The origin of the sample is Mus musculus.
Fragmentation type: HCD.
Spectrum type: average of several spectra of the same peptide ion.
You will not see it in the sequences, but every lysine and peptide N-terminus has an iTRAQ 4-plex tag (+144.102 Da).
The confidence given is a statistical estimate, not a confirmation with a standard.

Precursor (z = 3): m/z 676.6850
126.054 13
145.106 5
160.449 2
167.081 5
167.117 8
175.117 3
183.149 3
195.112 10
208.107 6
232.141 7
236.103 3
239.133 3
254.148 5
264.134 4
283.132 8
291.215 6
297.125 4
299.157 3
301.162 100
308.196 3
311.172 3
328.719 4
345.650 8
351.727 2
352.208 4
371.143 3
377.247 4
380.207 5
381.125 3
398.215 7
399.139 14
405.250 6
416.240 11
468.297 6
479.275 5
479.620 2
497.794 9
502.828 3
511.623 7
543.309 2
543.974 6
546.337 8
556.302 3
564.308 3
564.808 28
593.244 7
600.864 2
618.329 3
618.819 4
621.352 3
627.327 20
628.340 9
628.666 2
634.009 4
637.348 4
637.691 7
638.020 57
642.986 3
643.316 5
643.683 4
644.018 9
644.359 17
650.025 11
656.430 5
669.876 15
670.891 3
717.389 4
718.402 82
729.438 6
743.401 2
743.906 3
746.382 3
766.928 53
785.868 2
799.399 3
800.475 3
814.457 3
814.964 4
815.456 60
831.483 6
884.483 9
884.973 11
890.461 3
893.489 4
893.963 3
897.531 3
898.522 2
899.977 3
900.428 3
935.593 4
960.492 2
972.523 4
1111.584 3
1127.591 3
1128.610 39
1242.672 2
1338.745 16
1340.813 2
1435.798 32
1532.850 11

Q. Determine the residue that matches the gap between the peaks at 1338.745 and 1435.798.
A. gap=97.053; residue=proline (P); residue mass=97.053

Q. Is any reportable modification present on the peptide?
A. Yes. To report: phosphorylation on S2.

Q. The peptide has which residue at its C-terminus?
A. Lysine, i.e. K.

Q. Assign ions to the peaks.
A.
y1 +K 291.215
y4 +PGT 546.337
y6 +ER 831.483
y6^2+ 416.240
y9 +PAE 1128.610
y9^2+ 564.808
y10^2+ +L 621.352
y11 +P 1338.745
y11^2+ 669.876
y12 +P 1435.798
y12^2+ 718.402
y13 +P 1532.850
y13^2+ 766.928
y13^3+ 511.623
y14^2+ +P 815.456
y14^3+ 543.974
b1 +S 232.141
b2 +S(+79.97) 399.139
b4 +PP 593.244
b7 +PPL 900.428
y6-17 814.457
y9-17 1111.584
b2-98 301.162
b2-18 381.125
b3-98 398.215
a2 371.143
prec-98^3+ 644.018
internal PP-28 167.117
internal PP 195.112
internal PPL 308.196
internal PPPL 405.250
whole tag 145.106
prec-98^3+ isotope 644.359

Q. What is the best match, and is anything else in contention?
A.
* SS(+79.97)PPPPLPAEERPGTK 98%